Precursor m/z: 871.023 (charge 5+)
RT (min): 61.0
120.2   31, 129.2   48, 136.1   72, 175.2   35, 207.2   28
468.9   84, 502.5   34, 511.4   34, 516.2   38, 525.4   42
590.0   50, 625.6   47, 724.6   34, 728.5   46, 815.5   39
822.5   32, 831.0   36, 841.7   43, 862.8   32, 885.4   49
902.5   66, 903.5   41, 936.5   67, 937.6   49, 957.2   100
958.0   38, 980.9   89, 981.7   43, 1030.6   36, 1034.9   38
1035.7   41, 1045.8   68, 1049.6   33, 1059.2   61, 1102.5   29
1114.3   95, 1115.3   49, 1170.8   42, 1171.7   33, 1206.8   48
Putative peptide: KHQAVEENIEAYASEIQALHSQVDTLGDEDKSSPEVVER 90%
Modified residues: none | Share of listed intensity explained: 61% | Bonds covered: 16 of 38 | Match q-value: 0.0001
Peak annotations:
136.1 imm Y
175.2 y1
468.9 b8++
502.5 y4
525.4 b9++
590.0 b10++
625.6 b11++
728.5 y6
815.5 y7
822.5 b7
902.5 y8
903.5 y8 13C
936.5 b8
937.6 b8 13C
957.2 y26+++
980.9 y27+++
1030.6 y9
1045.8 y19++
1049.6 b9
1114.3 y20++
1170.8 y21++

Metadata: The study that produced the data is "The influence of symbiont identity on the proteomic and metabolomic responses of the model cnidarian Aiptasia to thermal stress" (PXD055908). Taxon: Exaiptasia diaphana. Digestion was done with trypsin. MS instrument: Orbitrap Fusion Lumos | fragmentation: HCD. Fragments were measured at unit resolution, so match them within 0.5 m/z.